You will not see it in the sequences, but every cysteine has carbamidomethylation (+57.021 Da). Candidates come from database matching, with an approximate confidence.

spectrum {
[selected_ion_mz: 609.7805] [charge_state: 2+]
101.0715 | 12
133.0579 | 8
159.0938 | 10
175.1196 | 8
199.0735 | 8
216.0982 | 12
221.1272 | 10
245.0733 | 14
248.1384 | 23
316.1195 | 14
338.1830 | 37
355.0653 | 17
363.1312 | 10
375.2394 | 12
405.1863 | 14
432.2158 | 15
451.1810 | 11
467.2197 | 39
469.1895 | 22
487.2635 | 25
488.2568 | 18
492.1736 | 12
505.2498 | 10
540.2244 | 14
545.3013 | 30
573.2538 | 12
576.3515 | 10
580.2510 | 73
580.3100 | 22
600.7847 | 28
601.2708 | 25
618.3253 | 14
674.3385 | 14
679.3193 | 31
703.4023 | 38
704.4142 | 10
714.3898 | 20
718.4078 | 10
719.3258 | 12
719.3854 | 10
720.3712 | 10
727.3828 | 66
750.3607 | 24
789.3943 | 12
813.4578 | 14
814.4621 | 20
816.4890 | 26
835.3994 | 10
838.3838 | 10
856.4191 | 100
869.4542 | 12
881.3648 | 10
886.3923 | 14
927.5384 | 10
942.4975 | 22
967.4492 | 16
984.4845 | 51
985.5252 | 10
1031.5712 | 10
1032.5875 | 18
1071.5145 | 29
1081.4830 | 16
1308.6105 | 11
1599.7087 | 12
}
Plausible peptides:
1. M[+15.9949]SQEFLEYR 0.90
Mass error: +6.4 ppm | Bond coverage: 8 of 8 | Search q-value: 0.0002 | From protein: Alpha-mannosidase (MAN2B2, A0A8D0TDS6) | Protein positions: 609-617 | Order taken from the database: none
Peak annotations:
175.1196  y1
338.1830  y2
467.2197  y3
580.3100  y4
727.3828  y5
856.4191  y6
984.4845  y7
1071.5145  y8
363.1312  b3
492.1736  b4
881.3648  b7
967.4492  y7-NH3
601.2708  parent-NH3^2+
101.0715  immonium Q

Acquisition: Organism: Sus scrofa domesticus. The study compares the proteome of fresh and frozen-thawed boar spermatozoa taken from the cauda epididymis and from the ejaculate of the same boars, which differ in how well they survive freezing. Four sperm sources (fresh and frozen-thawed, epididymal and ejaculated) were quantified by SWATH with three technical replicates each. Experimental condition: material: spermatozoa. The enzyme used for digestion was trypsin. Source instrument: TripleTOF 5600.